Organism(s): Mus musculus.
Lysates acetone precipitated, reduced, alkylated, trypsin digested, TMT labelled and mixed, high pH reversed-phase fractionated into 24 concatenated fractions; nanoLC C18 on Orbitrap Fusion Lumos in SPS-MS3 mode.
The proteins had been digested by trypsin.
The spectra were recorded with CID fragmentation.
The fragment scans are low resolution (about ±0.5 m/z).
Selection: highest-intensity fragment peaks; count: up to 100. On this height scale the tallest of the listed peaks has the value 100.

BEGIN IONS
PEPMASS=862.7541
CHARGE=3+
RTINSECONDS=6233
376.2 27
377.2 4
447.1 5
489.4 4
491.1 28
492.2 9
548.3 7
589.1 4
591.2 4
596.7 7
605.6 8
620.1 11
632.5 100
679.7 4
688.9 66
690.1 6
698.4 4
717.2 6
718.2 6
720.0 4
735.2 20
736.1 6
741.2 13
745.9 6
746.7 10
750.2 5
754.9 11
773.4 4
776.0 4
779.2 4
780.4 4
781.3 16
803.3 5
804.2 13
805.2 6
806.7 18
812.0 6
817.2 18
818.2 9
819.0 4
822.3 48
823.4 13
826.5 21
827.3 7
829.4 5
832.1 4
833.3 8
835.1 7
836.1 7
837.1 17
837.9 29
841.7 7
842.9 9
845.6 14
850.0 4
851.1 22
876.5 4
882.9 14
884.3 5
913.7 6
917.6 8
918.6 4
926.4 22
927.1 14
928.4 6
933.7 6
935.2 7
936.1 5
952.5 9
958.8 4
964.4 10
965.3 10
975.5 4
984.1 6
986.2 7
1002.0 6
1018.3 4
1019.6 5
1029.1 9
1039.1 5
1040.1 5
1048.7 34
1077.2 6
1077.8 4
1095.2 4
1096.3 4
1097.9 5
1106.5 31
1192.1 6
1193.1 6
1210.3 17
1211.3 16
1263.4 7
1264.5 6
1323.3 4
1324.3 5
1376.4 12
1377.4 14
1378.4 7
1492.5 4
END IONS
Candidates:
1) (tmt)-MVEEVFNNAIDC(cam)LSDEDK(tmt) (0.99)
Elemental formula: C104[13C]8H178N24[15N]2O39S2
Calculated mass: 2585.2395 Da
Intensity explained: 50%
Order taken from the database: M1-E3, E4-F6, N8-A9, D11-C12
Identified fragments: {"632.5": "b9++", "688.9": "b10++", "822.3": "y5", "1048.7": "b16++", "1106.5": "b17++", "491.1": "y2", "376.2": "y1", "826.5": "b12++", "735.2": "y4", "817.2": "b5 or b12-H2O++", "1210.3": "y8", "882.9": "b13++", "804.2": "y5-H2O", "823.4": "y5 isotope", "754.9": "y11++", "620.1": "y3", "746.7": "b11++ or y11-NH3++", "964.4": "b6", "492.2": "y2 isotope", "605.6": "y8++", "1263.4": "b9", "1264.5": "b9 isotope", "805.2": "y5-H2O isotope", "717.2": "y4-H2O", "736.1": "y4 isotope", "377.2": "y1 isotope", "589.1": "b3"}